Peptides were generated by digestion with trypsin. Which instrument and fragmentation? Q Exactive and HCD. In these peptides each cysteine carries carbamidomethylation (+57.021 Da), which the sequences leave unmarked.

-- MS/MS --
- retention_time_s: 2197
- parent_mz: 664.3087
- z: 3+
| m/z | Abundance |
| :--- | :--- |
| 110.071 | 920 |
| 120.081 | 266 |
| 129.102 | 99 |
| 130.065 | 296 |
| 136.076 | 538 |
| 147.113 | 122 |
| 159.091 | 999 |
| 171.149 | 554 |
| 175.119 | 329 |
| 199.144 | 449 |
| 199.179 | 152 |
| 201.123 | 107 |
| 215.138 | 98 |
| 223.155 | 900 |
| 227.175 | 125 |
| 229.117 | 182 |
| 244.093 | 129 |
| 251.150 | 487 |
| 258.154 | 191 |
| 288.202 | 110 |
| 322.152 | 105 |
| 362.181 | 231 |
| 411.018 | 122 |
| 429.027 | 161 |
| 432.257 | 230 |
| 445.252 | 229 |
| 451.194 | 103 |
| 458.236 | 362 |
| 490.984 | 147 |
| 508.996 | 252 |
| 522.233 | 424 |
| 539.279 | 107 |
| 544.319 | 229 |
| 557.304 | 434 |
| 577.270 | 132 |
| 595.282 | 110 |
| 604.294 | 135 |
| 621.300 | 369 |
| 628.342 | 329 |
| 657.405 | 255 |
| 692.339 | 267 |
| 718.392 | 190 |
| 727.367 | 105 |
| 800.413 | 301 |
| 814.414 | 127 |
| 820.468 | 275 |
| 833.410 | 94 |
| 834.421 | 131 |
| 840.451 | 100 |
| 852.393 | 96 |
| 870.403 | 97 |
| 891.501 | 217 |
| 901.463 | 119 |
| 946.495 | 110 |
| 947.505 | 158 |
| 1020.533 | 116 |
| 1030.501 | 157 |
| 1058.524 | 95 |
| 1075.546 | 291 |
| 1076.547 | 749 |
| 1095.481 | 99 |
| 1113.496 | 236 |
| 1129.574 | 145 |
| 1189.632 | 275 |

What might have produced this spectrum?
  ELTHNFQAGDWAVAEM[Oxidation]R	very high

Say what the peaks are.
159.091: imm. W; 110.071: imm. H; 557.304: y5-CH4SO; 522.233: y4; 621.300: y5; 458.236: y4-CH4SO; 175.119: y1; 628.342: y6-CH4SO; 692.339: y6; 120.081: imm. F; 1113.496: b10; 258.154: y2-CH4SO; 577.270: b5-H2O; 244.093: internal AGD; 814.414: y7-CH4SO; 595.282: b5; 322.152: y2; 451.194: y3; 1095.481: b10-H2O; 215.138: a2; 870.403: b7; 852.393: b7-H2O

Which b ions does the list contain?
b5, b7 and b10.

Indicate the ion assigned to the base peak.
The peak at m/z 159.091 is assigned to imm. W, which represents the immonium ion of tryptophan.

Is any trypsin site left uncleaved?
No, none.

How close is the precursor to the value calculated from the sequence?
Since the calculated m/z is 664.3074, the error works out to +2.0 ppm.